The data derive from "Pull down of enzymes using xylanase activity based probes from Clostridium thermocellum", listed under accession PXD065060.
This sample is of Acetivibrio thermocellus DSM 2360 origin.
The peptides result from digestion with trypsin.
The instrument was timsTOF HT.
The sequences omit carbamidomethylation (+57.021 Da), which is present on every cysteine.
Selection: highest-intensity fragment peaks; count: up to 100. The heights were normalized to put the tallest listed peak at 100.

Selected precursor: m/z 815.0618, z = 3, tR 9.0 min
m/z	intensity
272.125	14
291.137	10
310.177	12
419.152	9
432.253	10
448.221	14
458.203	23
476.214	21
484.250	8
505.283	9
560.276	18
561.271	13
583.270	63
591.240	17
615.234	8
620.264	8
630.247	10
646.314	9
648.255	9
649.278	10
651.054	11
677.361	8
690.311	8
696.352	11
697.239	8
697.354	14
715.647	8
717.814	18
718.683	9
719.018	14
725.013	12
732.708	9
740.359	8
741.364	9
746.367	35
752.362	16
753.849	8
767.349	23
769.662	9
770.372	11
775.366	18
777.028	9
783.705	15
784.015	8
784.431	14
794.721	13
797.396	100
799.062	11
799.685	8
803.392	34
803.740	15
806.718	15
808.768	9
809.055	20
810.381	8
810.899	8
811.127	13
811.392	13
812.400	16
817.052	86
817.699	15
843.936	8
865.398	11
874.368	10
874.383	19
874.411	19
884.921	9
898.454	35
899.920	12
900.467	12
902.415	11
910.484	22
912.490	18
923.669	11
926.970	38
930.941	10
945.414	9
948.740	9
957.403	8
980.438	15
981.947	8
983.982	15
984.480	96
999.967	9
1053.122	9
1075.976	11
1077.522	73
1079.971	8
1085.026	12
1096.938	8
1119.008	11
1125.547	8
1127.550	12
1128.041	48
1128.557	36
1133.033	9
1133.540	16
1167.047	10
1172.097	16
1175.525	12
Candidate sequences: {"TSTWN[+0.9840]GPMVDKTDVLTLGESYK": "99%"}
Mods: deamidation on N5
Formula: C107H167N25O38S
Explained intensity: 45%
Bond coverage: 12 of 21
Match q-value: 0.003
Protein: Beta-xylanase (Cthe_1838, A3DGI0)
Residues: 75-96
Taxon: Acetivibrio thermocellus
Neutral mass: 2442.164 Da
Order taken from the database: T1-S2, P7-D10, K11-D13, G18-S20, Y21-K22
Annotation: 272.125 is b3-H2O; 310.177 is y2; 458.203 is b4-H2O; 476.214 is b4; 505.283 is y9++; 583.270 is y5; 591.240 is b5; 620.264 is a6; 630.247 is b6-H2O; 648.255 is b6; 677.361 is y12++; 696.352 is y6; 717.814 is b13++; 718.683 is y19+++; 719.018 is y19+++ M+1; 752.362 is y20+++; 767.349 is b14++; 797.396 is y7; 809.055 is prec-H2O+++; 865.398 is b16-H2O++; 874.411 is b16++; 898.454 is y16++; 910.484 is y8; 926.970 is y17++; 930.941 is b17++; 957.403 is b9-H2O; 984.480 is y18++; 1077.522 is y19++; 1128.041 is y20++